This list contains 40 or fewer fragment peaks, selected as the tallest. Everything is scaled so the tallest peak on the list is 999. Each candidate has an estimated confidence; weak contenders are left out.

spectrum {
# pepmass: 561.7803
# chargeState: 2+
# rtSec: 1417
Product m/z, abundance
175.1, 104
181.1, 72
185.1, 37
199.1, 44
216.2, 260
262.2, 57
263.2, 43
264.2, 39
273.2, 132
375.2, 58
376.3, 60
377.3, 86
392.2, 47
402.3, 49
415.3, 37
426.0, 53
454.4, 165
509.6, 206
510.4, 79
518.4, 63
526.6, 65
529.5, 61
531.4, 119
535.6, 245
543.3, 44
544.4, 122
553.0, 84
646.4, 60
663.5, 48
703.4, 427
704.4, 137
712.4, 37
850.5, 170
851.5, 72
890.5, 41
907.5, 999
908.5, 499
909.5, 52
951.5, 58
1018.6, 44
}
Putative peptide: SQGFGDEVKR, secure
Chemical formula: C47H75N15O17
Monoisotopic mass: 1121.5465 Da
Error: -0.4 ppm
Matched intensity: 69%
Observed mass: 1121.546 Da
Fragment matches:
y1	175.1
y4	531.4
y5	646.4
y6	703.4
y7	850.5
y7^2	426.0
y8	907.5
y8^2	454.4
y9^2	518.4
b2	216.2
b3	273.2
y8-NH3	890.5
y9-NH3	1018.6
b2-NH3	199.1
a4	392.2
precursor-H2O^2	553.0
y6 13C	704.4
y7 13C	851.5
y8 13C	908.5

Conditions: Recorded for this sample: organism: enrichment culture (Acetobacterium wieringae and Comamonas sp.); material: cells; medium: H2/bicarbonate minimal medium; treatment: no isoprene; time: 10 days. The enzyme used for digestion was trypsin. Note that the data were acquired on Orbitrap Fusion Lumos with HCD fragmentation. The fragment scans are low resolution (about ±0.5 m/z).